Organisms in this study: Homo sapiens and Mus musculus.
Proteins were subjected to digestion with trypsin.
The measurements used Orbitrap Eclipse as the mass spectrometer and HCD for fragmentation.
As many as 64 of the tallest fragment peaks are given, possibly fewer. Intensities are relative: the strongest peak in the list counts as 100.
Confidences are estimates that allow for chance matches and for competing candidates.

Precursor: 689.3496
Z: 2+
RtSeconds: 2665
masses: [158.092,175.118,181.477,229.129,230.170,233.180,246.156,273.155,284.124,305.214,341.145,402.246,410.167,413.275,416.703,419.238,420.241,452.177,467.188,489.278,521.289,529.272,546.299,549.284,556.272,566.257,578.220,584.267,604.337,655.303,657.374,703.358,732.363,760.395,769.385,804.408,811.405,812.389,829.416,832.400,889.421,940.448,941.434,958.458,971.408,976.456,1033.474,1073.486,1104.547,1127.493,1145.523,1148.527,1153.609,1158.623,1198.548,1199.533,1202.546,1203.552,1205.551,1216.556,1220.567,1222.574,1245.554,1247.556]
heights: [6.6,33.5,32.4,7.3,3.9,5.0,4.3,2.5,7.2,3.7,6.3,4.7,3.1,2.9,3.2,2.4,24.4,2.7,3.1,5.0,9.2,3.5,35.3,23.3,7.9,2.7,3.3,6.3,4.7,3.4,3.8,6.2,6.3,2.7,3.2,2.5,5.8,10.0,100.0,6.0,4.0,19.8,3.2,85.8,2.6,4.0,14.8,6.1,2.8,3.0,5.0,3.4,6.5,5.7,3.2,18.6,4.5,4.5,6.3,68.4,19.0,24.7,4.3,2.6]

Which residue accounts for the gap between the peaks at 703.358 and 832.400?
Delta = 129.042; match: glutamate (E) (residue mass 129.043).

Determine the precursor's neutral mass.
Subtract 1.00728 from the m/z and multiply the result by 2: 1376.685 Da.

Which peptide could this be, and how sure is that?
1. (tmtpro)-DEPGEGSGVAR, 99%

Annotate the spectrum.
175.118 is y1; 246.156 is y2; 402.246 is y4; 489.278 is y5; 546.299 is y6; 732.363 is y8; 829.416 is y9; 958.458 is y10; 420.241 is b1; 549.284 is b2; 703.358 is b4; 832.400 is b5; 889.421 is b6; 976.456 is b7; 1033.474 is b8; 158.092 is y1-NH3; 229.129 is y2-NH3; 529.272 is y6-NH3; 811.405 is y9-H2O; 812.389 is y9-NH3; 940.448 is y10-H2O; 941.434 is y10-NH3; 521.289 is a2; 804.408 is a5; 284.124 is EPG internal; 341.145 is PGEG internal; 305.214 is tag ion

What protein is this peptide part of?
E3 ubiquitin-protein ligase UBR5 (UBR5, O95071, Homo sapiens), residues 2283 to 2293 (shared; other genes: 1).